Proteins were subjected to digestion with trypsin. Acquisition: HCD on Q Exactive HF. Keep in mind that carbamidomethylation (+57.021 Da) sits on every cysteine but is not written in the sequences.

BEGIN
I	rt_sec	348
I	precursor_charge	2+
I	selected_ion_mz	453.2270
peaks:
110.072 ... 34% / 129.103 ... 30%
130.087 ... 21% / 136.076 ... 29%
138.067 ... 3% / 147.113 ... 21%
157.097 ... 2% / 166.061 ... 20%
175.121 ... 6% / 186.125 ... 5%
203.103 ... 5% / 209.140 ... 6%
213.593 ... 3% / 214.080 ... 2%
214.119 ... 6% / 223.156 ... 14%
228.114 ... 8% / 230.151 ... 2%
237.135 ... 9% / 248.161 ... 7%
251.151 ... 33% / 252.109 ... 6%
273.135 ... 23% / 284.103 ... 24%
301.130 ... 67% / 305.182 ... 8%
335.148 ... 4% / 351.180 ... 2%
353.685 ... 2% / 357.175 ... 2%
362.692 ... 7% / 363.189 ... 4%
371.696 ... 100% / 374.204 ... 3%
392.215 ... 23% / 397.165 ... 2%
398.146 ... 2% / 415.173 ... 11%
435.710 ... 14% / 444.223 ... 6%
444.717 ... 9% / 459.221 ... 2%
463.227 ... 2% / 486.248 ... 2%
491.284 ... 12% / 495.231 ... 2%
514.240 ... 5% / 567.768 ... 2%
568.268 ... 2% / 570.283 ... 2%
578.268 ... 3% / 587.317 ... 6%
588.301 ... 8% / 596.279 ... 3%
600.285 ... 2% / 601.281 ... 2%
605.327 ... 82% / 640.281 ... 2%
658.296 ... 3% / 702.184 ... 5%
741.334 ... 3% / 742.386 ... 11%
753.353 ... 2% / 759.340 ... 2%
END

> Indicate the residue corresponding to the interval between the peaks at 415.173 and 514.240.
The gap is 99.067, which matches valine (V), residue mass 99.068.

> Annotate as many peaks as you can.
110.072 [imm(H)], 129.103 [y1-H2O], 130.087 [y1-NH3], 136.076 [imm(Y)], 147.113 [y1], 186.125 [int NV-CO], 214.119 [int NV], 230.151 [y2-H2O], 248.161 [y2], 252.109 [int HN], 273.135 [a2], 301.130 [b2], 305.182 [y3], 351.180 [int HNV], 362.692 [y7-H2O^2+], 371.696 [y7^2+], 374.204 [y4-H2O], 392.215 [y4], 397.165 [b3-H2O], 398.146 [b3-NH3], 415.173 [b3], 444.223 [parent-H2O^2+], 444.717 [parent-NH3^2+], 486.248 [a4], 491.284 [y5], 514.240 [b4], 587.317 [y6-H2O], 588.301 [y6-NH3], 605.327 [y6], 640.281 [b6-H2O], 658.296 [b6], 741.334 [b7-H2O], 742.386 [y7], 759.340 [b7]

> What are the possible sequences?
YHNVSGTK
Certainty: almost certain, 99%
Next best: none found

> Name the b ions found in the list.
b2, b3, b4, b6 and b7.

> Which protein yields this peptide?
Heterogeneous nuclear ribonucleoprotein A/B (hnrnpaba, Q6NYU8), residues 215 to 222.

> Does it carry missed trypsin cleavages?
Zero missed sites.

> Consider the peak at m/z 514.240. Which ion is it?
Peak m/z 514.240 -> b4: the first 4 residues (YHNV), charge 1+.